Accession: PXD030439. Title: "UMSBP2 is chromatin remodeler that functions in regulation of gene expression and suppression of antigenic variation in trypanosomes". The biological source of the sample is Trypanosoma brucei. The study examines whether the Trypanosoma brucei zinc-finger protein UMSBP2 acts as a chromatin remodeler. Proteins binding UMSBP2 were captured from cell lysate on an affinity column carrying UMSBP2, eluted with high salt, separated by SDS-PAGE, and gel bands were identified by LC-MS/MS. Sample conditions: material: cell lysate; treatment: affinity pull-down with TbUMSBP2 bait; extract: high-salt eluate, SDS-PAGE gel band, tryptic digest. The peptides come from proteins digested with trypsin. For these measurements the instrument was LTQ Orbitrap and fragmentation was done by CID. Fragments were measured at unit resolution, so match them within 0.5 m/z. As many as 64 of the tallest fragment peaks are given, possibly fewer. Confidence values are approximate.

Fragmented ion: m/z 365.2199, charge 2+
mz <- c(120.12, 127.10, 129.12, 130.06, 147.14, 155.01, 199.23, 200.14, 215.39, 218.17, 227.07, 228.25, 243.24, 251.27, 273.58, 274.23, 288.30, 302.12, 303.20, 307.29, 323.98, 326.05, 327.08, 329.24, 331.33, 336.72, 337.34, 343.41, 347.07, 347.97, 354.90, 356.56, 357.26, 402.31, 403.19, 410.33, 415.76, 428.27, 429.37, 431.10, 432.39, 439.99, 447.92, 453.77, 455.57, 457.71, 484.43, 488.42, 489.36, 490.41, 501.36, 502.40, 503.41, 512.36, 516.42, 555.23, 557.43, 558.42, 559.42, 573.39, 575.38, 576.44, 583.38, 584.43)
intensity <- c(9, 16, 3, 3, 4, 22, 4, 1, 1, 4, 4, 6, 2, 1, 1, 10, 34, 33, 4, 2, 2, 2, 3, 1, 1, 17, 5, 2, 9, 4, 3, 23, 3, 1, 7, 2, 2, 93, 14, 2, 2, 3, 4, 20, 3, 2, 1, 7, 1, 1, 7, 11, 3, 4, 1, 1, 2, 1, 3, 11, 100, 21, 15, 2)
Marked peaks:
imm. F: 120.12
a2: 127.10
y1-H2O: 129.12
y1-NH3: 130.06
y1: 147.14
b2: 155.01
y2: 218.17
a3: 274.23
y5²⁺: 288.30
b3: 302.12
y6²⁺: 336.72
precursor-H2O²⁺: 356.56
y4: 428.27
y4 isotope: 429.37
b5: 512.36
y5: 575.38
y5 isotope: 576.44
b6: 583.38
b6 isotope: 584.43
Sequence: GPFPIAK (confidence 99%)
Chemical formula: C36H56N8O8; Precursor mass error: +4.3 ppm; Matched intensity: 73%; Bonds covered: 5 of 6; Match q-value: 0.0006; Source protein: carboxypeptidase Taq (Tb11.02.0100, Q386R0); Position in protein: 203-209; Organism: Trypanosoma brucei; Measured neutral mass: 728.425 Da